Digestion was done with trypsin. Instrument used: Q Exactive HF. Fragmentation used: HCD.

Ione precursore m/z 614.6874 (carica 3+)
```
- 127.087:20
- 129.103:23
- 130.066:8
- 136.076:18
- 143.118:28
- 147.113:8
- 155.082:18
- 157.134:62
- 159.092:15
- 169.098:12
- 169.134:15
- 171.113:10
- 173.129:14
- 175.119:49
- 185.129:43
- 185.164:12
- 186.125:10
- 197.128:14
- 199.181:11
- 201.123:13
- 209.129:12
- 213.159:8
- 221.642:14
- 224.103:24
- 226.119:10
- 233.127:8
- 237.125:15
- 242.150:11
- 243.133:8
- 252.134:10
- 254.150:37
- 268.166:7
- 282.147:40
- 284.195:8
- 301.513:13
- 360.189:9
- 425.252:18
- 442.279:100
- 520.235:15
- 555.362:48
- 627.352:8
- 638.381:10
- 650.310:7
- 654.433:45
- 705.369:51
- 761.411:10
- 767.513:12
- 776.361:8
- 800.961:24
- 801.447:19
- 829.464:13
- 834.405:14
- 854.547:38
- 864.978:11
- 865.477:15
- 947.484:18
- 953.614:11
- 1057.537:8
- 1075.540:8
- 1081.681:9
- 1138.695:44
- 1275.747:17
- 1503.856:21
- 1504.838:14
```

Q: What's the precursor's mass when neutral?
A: The neutral mass is 1841.040 Da, from (m/z − 1.00728) × 3.

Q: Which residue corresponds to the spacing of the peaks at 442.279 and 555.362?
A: They sit 113.083 apart, and that matches leucine or isoleucine (L/I) (residue mass 113.084).

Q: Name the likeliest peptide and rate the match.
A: IAGPPMHGQVSLVLPVAR
Confidence: very high, 99%

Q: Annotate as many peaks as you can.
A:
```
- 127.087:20 int GP-CO
- 129.103:23 unassigned
- 130.066:8 unassigned
- 136.076:18 unassigned
- 143.118:28 int VA-CO
- 147.113:8 unassigned
- 155.082:18 int GP
- 157.134:62 a2
- 159.092:15 unassigned
- 169.098:12 unassigned
- 169.134:15 int PV-CO
- 171.113:10 int VA
- 173.129:14 int SL-CO
- 175.119:49 y1
- 185.129:43 b2
- 185.164:12 int LV-CO
- 186.125:10 unassigned
- 197.128:14 int PV
- 199.181:11 unassigned
- 201.123:13 int SL
- 209.129:12 unassigned
- 213.159:8 int LV
- 221.642:14 y4++
- 224.103:24 unassigned
- 226.119:10 int AGP
- 233.127:8 unassigned
- 237.125:15 unassigned
- 242.150:11 b3
- 243.133:8 unassigned
- 252.134:10 int GPP
- 254.150:37 unassigned
- 268.166:7 int PVA
- 282.147:40 unassigned
- 284.195:8 unassigned
- 301.513:13 unassigned
- 360.189:9 unassigned
- 425.252:18 y4-NH3
- 442.279:100 y4
- 520.235:15 int PPMHG
- 555.362:48 y5
- 627.352:8 unassigned
- 638.381:10 y12++
- 650.310:7 int PMHGQV
- 654.433:45 y6
- 705.369:51 unassigned
- 761.411:10 unassigned
- 767.513:12 y7
- 776.361:8 unassigned
- 800.961:24 y15++
- 801.447:19 unassigned
- 829.464:13 y16++
- 834.405:14 unassigned
- 854.547:38 y8
- 864.978:11 y17++
- 865.477:15 y17++ M+1
- 947.484:18 unassigned
- 953.614:11 y9
- 1057.537:8 b11-H2O
- 1075.540:8 b11
- 1081.681:9 y10
- 1138.695:44 y11
- 1275.747:17 y12
- 1503.856:21 y14
- 1504.838:14 unassigned
```

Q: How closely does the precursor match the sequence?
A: Computed m/z 614.6855, giving +3.2 ppm error.